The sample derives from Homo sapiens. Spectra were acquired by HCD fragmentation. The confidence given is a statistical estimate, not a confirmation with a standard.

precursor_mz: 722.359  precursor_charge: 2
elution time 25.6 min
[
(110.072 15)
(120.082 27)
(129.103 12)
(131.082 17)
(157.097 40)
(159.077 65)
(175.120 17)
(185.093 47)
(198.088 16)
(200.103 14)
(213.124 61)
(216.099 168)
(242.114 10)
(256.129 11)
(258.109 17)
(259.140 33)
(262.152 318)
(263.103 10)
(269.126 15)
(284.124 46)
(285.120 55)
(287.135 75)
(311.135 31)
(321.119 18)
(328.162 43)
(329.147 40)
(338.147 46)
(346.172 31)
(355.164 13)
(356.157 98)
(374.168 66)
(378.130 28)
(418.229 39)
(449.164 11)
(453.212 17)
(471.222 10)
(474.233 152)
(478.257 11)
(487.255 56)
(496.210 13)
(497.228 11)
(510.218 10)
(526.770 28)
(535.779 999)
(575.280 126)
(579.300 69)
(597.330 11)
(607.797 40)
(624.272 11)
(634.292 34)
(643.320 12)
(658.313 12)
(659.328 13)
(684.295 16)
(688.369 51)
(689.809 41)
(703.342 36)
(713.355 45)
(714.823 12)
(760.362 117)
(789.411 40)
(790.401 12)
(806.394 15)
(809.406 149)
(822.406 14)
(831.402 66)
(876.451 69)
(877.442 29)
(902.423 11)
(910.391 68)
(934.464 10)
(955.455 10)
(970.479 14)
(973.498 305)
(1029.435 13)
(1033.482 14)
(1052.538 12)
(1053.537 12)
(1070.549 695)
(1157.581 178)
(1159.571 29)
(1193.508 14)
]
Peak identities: y1 +R 175.120, y2 +S 262.152, y4 +PD 474.233, y5 +T 575.280, y6 +L 688.369, y7 +T 789.411, y8 +S 876.451, y9 +P 973.498, y9²⁺ 487.255, y10 +P 1070.549, y10²⁺ 535.779, y11 +S 1157.581, y11²⁺ 579.300, y13²⁺ +GA 643.320, b2 +SA 159.077, b3 +G 216.099, b4 +A 287.135, b5 +S 374.168, b6 +P 471.222, b11 970.479, y10-H2O 1052.538, y10-H2O²⁺ 526.770, b3-H2O 198.088, b4-H2O 269.126, b5-H2O 356.157, b6-H2O 453.212, a2 131.082, a4 259.140, a5 346.172, precursor-H2O²⁺ 713.355, int. SP-CO 157.097, int. SP 185.093, int. AGA 200.103, int. ASP 256.129, int. PPSTLT 597.330, y10-H2O isotope 1053.537
Potential peptides: {"SAGASPPSTLTPDSR": "99%"}
Modifications: none
Chemical formula: C59H98N18O24
Intensity explained: 74%
Source protein: Induced myeloid leukemia cell differentiation protein Mcl-1 (MCL1, Q07820)
Residues: 60-74
Organism: Homo sapiens